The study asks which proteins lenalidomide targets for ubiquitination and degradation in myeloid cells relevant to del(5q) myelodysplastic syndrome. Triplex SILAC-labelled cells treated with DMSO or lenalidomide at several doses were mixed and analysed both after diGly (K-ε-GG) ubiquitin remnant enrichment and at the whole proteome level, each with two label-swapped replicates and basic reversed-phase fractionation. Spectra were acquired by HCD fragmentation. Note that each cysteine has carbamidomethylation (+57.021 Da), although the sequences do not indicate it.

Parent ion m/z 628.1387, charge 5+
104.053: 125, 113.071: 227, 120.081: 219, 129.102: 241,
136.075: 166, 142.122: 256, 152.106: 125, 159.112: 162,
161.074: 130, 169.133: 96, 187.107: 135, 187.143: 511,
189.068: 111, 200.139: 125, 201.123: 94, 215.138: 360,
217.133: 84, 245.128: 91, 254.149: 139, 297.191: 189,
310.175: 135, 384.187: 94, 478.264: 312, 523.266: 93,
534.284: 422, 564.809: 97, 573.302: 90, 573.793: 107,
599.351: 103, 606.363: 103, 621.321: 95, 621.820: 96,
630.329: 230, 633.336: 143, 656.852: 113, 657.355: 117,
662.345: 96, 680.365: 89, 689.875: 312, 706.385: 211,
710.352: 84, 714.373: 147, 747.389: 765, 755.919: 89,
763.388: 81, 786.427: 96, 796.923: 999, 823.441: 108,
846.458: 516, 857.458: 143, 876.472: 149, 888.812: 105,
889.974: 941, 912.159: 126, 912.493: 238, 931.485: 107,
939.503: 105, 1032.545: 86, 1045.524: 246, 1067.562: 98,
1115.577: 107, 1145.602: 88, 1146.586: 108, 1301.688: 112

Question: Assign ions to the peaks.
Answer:
104.053 Imm-M
120.081 Imm-F
136.075 Imm-Y
159.112 internal VS-CO
161.074 internal GM-CO
187.107 internal VS
187.143 a2+
189.068 internal GM
200.139 internal AK
215.138 b2+
254.149 b3-H2O+
297.191 internal KPA
310.175 y2+
384.187 internal PTAN
478.264 y4+
573.302 b11++
606.363 y5+
621.321 b12-H2O++
621.820 b12-NH3++
630.329 b12++
633.336 y10++
689.875 y11++
714.373 b14-H2O++
747.389 y12++
796.923 y13++
846.458 y14++
876.472 b8+
889.974 y15++
912.159 y24+++
912.493 y24+++ isotope
939.503 y16++
1145.602 b11+

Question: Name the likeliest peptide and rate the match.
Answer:
1. LTGMAFRVPTANVSVVDLTCRLEKPAKY (confidence 0.99)

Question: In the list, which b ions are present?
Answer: b2, b8, b11 and b12.